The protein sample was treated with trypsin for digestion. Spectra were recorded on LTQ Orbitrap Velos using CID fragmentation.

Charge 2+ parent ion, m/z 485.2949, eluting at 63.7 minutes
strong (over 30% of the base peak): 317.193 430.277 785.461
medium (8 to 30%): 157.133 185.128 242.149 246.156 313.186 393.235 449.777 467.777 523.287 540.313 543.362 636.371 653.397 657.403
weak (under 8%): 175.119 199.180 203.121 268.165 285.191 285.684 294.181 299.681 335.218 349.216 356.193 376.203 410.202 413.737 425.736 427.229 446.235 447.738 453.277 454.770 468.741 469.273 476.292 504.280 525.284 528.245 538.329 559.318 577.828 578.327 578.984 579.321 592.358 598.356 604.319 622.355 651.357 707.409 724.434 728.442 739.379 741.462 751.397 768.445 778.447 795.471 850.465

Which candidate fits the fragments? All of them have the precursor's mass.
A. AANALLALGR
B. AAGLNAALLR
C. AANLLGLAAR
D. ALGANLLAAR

Best fit: D
Count the b and y ions that match: 3 for A, 7 for B, 9 for C and 18 for D.

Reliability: secure, 99%
Interpreted peaks: 175.119 = y1, 246.156 = y2, 317.193 = y3, 430.277 = y4, 543.362 = y5, 657.403 = y6, 728.442 = y7, 785.461 = y8, 393.235 = y8 2+, 449.777 = y9 2+, 185.128 = b2, 242.149 = b3, 313.186 = b4, 427.229 = b5, 540.313 = b6, 653.397 = b7, 724.434 = b8, 795.471 = b9, 410.202 = b5-NH3, 523.287 = b6-NH3, 636.371 = b7-NH3, 707.409 = b8-NH3, 778.447 = b9-NH3, 157.133 = a2, 285.191 = a4, 476.292 = p-H2O 2+, 356.193 = LGAN internal